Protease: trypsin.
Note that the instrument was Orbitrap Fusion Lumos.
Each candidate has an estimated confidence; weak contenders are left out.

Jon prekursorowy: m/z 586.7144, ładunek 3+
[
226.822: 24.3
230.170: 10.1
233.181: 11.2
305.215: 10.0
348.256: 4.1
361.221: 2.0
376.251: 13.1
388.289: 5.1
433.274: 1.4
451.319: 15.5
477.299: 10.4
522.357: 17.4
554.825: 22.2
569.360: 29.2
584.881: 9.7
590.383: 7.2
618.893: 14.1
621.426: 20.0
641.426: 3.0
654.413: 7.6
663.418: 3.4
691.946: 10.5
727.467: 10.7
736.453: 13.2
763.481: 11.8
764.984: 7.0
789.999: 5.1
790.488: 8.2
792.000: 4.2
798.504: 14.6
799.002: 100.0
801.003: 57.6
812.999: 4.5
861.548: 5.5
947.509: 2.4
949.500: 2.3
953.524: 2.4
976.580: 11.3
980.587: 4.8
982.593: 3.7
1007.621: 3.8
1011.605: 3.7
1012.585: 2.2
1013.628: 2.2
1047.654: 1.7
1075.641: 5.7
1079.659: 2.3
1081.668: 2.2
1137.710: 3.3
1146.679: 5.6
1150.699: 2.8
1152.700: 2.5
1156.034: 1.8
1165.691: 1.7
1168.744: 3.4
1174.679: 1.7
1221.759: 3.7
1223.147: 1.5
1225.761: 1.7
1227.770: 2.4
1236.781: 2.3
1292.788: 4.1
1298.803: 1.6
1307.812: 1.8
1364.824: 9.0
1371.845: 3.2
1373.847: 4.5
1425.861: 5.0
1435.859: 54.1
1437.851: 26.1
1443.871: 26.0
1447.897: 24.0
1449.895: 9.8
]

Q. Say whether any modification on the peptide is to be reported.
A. Yes, it is modified: a TMTpro tag on the N-terminus, a TMTpro tag on K4 and a TMTpro tag on K8.

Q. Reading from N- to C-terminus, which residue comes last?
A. That is lysine (K).

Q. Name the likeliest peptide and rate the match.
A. [+304.2071]-ATIK[+304.2071]DVAK[+304.2071], 0.99

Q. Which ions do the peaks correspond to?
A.
451.32: y1
522.36: y2
621.43: y3
736.45: y4
1168.74: y5
584.88: y5(2+)
641.43: y6(2+)
691.95: y7(2+)
376.25: b1
477.30: b2
590.38: b3
1137.71: b5
569.36: b5(2+)
1236.78: b6
618.89: b6(2+)
1307.81: b7
654.41: b7(2+)
348.26: a1
305.22: whole tag

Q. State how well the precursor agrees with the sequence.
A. The theoretical m/z is 586.7150, which gives an error of -1.1 ppm.